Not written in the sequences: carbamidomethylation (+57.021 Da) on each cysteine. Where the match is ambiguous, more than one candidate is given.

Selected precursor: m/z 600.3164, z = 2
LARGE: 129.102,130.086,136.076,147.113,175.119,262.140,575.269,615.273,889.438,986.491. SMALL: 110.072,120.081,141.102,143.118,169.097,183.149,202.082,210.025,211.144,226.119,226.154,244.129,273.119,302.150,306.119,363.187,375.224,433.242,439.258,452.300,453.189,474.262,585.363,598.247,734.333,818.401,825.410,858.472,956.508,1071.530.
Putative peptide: KDDAANPIIDK
Probability: 99%
Modifications: none; Theoretical neutral mass: 1198.6194 Da; Precursor error: -0.9 ppm; Matched intensity: 50%; Bond coverage: 6 of 10; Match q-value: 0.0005; Precursor neutral mass: 1198.618 Da; Order not shown by the fragments: D3-N6, P7-I8
Assignments: 129.102 y1-18; 147.113 y1; 262.140 y2; 130.086 y1-17; 615.273 b6; 226.119 b2-18; 585.363 y5; 598.247 b6-17; 375.224 y3; 244.129 b2; 1071.530 y10; 825.410 b8; 439.258 int(PIID); 956.508 y9

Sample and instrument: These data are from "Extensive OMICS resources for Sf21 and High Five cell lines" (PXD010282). The study covers Spodoptera frugiperda and Trichoplusia ni. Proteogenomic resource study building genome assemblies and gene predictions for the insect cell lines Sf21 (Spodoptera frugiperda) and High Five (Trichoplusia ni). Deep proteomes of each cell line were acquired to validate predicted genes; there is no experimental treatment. Sample conditions: strain: Sf21; material: cells; extract: tryptic peptides, high pH reversed-phase prefractionated; method: MaxQuant Andromeda peak list, HCD FTMS. Protein cleavage by trypsin. The software merged each recognised isotope cluster into one peak at charge 1.